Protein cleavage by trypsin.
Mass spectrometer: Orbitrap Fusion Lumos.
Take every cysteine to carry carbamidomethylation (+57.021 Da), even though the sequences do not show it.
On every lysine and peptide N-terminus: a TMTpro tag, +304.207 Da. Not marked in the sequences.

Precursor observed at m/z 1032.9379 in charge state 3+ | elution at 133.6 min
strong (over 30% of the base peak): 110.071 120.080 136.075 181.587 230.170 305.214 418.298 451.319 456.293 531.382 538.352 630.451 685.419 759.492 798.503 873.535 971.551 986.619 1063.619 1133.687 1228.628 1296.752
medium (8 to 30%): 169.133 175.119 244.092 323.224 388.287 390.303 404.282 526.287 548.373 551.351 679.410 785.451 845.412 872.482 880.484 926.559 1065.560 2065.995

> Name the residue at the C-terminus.
Lysine [K].

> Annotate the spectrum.
986.62 [b6] | 873.54 [b5] | 531.38 [b2] | 418.30 [b1] | 451.32 [y1] | 1133.69 [b7] | 630.45 [b3] | 685.42 [y3] | 120.08 [Imm-F] | 136.08 [Imm-Y] | 759.49 [b4] | 305.21 [cleaved tag] | 1296.75 [b8] | 798.50 [y4] | 110.07 [Imm-H] | 538.35 [y2] | 1063.62 [y6] | 926.56 [y5] | 390.30 [a1] | 526.29 [internal-PVTLD] | 244.09 [internal-EN]

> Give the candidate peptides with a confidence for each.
{"IIVENLFYPVTLDVLHQIFSK": "firm, 99%"}

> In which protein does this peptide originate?
Polypyrimidine tract-binding protein 1 (Ptbp1, P17225), residues 185 to 205.

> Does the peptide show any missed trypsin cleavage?
The peptide contains none.

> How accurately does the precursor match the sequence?
Using the theoretical m/z of 1032.9380, one obtains an error of 0.0 ppm.

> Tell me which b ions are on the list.
b1, b2, b3, b4, b5, b6, b7 and b8.